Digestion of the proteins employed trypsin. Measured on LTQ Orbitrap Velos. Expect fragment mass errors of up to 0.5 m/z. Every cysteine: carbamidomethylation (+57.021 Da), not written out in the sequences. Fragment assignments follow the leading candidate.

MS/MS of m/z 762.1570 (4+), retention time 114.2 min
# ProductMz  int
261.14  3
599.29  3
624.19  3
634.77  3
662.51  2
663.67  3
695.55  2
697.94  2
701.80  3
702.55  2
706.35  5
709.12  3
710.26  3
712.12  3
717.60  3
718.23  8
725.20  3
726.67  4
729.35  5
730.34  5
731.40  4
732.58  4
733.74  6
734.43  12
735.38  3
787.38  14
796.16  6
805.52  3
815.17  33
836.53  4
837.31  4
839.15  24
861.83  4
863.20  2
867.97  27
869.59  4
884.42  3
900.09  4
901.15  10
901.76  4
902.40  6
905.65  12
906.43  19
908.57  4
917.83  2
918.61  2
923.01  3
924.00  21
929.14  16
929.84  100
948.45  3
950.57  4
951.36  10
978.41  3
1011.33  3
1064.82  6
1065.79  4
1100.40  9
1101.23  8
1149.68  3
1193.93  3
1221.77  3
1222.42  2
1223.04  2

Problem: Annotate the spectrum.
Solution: 662.51 y5+, 787.38 y14++, 836.53 y15++ +V, 901.15 y16++ +E, 1064.82 y19++ +DLV, 1100.40 y20++ +A, 1149.68 y21++ +V, 1221.77 y23++ +GS, 815.17 y23+++, 867.97 y25+++ +SA, 905.65 y26+++ +N, 929.14 y27+++ +A, 261.14 b2+ +LM(ox), 918.61 b10+

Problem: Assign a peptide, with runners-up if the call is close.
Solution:
1) LM(ox)ANSAGSVADLVEVGIRVEGLADVIM(ox)KR (0.99)

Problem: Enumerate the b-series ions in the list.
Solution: b2 and b10.

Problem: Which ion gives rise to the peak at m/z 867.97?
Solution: The peak at m/z 867.97 comes from y25+++, that is, the last 25 residues (SAGSVADLVEVGIRVEGLADVIMKR), charge 3+.

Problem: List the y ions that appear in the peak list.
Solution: y5, y14, y15, y16, y19, y20, y21, y23, y25, y26 and y27.

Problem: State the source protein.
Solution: Vitellogenin-2 (VTG2, P02845), residues 666 to 694; it is shared, with other genes numbering 1.